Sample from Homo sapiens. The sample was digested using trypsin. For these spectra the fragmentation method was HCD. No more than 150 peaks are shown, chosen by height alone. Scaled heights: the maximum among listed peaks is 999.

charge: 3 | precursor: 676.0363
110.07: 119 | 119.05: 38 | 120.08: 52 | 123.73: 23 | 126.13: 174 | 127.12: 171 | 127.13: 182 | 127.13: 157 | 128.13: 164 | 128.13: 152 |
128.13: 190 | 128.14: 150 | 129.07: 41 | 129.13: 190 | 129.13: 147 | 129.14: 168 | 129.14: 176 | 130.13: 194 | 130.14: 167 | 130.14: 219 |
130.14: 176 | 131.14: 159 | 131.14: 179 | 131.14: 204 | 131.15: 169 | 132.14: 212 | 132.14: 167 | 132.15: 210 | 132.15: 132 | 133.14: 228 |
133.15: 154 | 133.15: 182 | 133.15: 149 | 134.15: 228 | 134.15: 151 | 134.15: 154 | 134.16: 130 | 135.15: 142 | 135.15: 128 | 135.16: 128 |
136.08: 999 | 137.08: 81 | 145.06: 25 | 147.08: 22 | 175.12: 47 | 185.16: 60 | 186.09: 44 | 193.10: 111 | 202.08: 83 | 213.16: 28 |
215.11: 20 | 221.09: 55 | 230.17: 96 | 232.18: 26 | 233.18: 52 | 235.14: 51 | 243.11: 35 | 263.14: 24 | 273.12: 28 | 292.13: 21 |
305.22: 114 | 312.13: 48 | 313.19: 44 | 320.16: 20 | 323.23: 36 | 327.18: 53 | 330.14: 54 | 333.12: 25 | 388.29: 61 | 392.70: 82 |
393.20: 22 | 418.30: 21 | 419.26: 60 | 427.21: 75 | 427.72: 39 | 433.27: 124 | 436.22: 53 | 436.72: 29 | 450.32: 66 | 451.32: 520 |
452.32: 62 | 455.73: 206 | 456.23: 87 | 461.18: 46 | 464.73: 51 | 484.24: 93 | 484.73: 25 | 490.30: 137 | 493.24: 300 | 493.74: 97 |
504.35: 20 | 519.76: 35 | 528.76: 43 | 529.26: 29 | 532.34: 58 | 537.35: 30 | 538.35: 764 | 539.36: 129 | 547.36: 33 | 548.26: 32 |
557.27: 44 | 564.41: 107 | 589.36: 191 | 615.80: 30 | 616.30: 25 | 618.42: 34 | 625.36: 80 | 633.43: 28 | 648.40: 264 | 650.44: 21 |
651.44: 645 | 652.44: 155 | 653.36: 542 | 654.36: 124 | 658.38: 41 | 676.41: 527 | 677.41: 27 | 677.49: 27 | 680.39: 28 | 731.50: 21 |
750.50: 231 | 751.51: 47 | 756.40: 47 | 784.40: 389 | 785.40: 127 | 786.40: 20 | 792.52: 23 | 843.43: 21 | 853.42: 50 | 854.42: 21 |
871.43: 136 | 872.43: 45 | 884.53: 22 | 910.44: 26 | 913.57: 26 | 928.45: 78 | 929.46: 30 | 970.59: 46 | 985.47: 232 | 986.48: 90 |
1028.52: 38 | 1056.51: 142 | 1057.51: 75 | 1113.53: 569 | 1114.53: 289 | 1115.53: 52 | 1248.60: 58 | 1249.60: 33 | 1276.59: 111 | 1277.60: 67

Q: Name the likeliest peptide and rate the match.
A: [TMTpro]-QGYMSGGAGYVLSK[TMTpro]
Match confidence: 0.99

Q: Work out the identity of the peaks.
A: tag reporter at 126.13; tag reporter at 127.12; tag reporter at 127.13; tag reporter at 127.13; tag reporter at 128.13; tag reporter at 128.13; tag reporter at 128.13; tag reporter at 128.14; internal GA at 129.07; tag reporter at 129.13; tag reporter at 129.13; tag reporter at 129.14; tag reporter at 129.14; tag reporter at 130.13; tag reporter at 130.14; tag reporter at 130.14; tag reporter at 130.14; tag reporter at 131.14; tag reporter at 131.14; tag reporter at 131.14; tag reporter at 131.15; tag reporter at 132.14; tag reporter at 132.14; tag reporter at 132.15; tag reporter at 132.15; tag reporter at 133.14; tag reporter at 133.15; tag reporter at 133.15; tag reporter at 133.15; tag reporter at 134.15; tag reporter at 134.15; tag reporter at 134.15; tag reporter at 134.16; tag reporter at 135.15; tag reporter at 135.15; tag reporter at 135.16; imm Y at 136.08; imm Y iso1 at 137.08; internal SG at 145.06; internal VL-CO at 185.16; internal GGA at 186.09; internal GY-CO at 193.10; internal SGG at 202.08; internal VL at 213.16; internal GY at 221.09; internal YV-CO at 235.14; internal GGAG at 243.11; internal YV at 263.14; internal SGGA at 273.12; internal AGY at 292.13; tag ion at 305.22; internal GYV at 320.16; internal MSGG at 333.12; b1 at 433.27; y1 at 451.32; y1 iso1 at 452.32; b2 at 490.30; y2 at 538.35; y2 iso1 at 539.36; a3 at 625.36; y3-H2O at 633.43; y3 at 651.44; y3 iso1 at 652.44; b3 at 653.36; b3 iso1 at 654.36; y4 at 750.50; y4 iso1 at 751.51; a4 at 756.40; b4 at 784.40; b4 iso1 at 785.40; b4 iso2 at 786.40; a5 at 843.43; b5-H2O at 853.42; b5-H2O iso1 at 854.42; b5 at 871.43; b5 iso1 at 872.43; b6-H2O at 910.44; y5 at 913.57; b6 at 928.45; b6 iso1 at 929.46; y6 at 970.59; b7 at 985.47; b7 iso1 at 986.48; a8 at 1028.52; b8 at 1056.51; b8 iso1 at 1057.51; b9 at 1113.53; b9 iso1 at 1114.53; b9 iso2 at 1115.53; a10 at 1248.60; a10 iso1 at 1249.60; b10 at 1276.59; b10 iso1 at 1277.60

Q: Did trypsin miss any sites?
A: No missed sites.

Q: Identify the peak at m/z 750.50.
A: At m/z 750.50: y4, corresponding to the last 4 residues (VLSK), charge 1+.

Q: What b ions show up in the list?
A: b1, b2, b3, b4, b5, b6, b7, b8, b9 and b10.

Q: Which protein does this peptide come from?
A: Glycoprotein-N-acetylgalactosamine 3-beta-galactosyltransferase 1 (C1GALT1, Q9NS00), residues 204 to 217.